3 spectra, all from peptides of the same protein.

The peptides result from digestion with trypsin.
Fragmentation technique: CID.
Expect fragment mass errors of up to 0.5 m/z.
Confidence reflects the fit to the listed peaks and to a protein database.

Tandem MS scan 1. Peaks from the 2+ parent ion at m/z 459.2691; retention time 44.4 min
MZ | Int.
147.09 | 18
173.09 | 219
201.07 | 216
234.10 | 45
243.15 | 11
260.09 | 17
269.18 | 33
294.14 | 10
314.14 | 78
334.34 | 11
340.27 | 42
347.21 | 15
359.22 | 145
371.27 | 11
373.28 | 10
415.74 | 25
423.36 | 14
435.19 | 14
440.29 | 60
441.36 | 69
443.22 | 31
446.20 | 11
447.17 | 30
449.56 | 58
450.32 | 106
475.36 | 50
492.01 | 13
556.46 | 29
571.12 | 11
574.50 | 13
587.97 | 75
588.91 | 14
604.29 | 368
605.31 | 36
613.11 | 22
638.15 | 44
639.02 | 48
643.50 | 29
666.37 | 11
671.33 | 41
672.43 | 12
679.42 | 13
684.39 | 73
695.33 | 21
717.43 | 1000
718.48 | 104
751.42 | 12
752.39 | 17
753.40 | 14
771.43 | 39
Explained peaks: y2 (234.10), y4 (475.36), y5 (604.29), y6 (717.43), y6(2+) (359.22), y7(2+) (415.74), b2 (201.07), b3 (314.14), b4 (443.22), b6 (684.39), b7 (771.43), a2 (173.09), precursor-18(2+) (450.32), y5+i (605.31), y6+i (718.48)
Proposed sequence: SLIEQLSK
Chance of being right: 99%

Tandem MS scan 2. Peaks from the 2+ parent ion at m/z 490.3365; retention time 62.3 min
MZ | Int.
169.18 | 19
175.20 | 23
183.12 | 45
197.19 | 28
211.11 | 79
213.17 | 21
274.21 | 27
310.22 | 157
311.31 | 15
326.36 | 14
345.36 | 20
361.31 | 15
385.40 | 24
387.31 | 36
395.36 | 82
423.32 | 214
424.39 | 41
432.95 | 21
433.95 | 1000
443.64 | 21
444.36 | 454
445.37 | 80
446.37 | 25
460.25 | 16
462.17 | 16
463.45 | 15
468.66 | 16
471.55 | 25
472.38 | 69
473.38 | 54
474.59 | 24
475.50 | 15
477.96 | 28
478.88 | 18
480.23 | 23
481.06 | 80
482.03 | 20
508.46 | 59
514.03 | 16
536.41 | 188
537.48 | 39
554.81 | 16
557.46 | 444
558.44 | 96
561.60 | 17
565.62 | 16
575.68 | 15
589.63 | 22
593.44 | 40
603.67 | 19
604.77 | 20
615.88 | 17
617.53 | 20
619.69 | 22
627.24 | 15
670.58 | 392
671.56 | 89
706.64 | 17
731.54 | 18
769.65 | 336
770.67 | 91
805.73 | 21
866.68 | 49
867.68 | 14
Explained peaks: y1 (175.20), y2 (274.21), y3 (387.31), y4 (444.36), y5 (557.46), y6 (670.58), y7 (769.65), y7(2+) (385.40), y8 (866.68), y8(2+) (433.95), b2 (211.11), b3 (310.22), b4 (423.32), b5 (536.41), b6 (593.44), b8 (805.73), a2 (183.12), a4 (395.36), a5 (508.46), precursor-18(2+) (481.06), b4+i (424.39), y4+i (445.37), b5+i (537.48), y5+i (558.44), y6+i (671.56), y7+i (770.67), y8+i (867.68)
Proposed sequence: LPVLIGIVR
Chance of being right: 99%

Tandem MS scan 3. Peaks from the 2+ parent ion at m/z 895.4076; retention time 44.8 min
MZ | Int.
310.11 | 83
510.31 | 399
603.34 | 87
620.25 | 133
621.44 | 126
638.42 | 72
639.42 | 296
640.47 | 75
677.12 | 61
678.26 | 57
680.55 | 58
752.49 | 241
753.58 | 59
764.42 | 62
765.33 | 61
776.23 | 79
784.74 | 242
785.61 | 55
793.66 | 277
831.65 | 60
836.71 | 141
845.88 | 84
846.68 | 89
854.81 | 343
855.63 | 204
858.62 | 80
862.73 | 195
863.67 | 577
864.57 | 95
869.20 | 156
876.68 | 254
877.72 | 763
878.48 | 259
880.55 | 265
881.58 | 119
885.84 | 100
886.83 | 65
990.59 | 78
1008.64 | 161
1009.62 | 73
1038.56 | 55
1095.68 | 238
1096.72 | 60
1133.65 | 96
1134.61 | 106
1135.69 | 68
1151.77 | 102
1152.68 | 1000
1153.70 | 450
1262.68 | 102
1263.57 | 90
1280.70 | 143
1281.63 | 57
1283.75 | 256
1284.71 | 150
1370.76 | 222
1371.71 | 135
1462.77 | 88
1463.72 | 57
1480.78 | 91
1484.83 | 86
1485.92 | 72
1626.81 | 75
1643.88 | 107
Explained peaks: y4 (510.31), y5 (639.42), y6 (752.49), y7 (880.55), y8 (1008.64), y9 (1095.68), y10 (1152.68), y11 (1283.75), y12 (1370.76), y13 (1484.83), y14(2+) (793.66), b6 (638.42), b10 (1038.56), b12 (1280.70), b14 (1480.78), b15 (1643.88), y8-18 (990.59), b6-18 (620.25), b8-18 (764.42), b11-18 (1133.65), b12-18 (1262.68), b14-18 (1462.77), b15-17 (1626.81), b11-17 or y10-18 (1134.61), y5+i (640.47), y6+i (753.58), y7+i (881.58), y8+i (1009.62), y9+i (1096.72), y10+i (1153.70), b12+i (1281.63), y11+i (1284.71), y12+i (1371.71), y13+i (1485.92)
Proposed sequence: GM(ox)TNSMGSQQLESLYK
Chance of being right: 99%

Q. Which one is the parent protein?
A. Trk system potassium uptake protein TrkA (SAMN02745229_03031, A0A1M6AU11, Butyrivibrio fibrisolvens).

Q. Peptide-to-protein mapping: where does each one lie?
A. SLIEQLSK (14-21), LPVLIGIVR (177-185), GMTNSMGSQQLESLYK (361-376).

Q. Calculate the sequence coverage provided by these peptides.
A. covered=33; length=454 residues; coverage=7%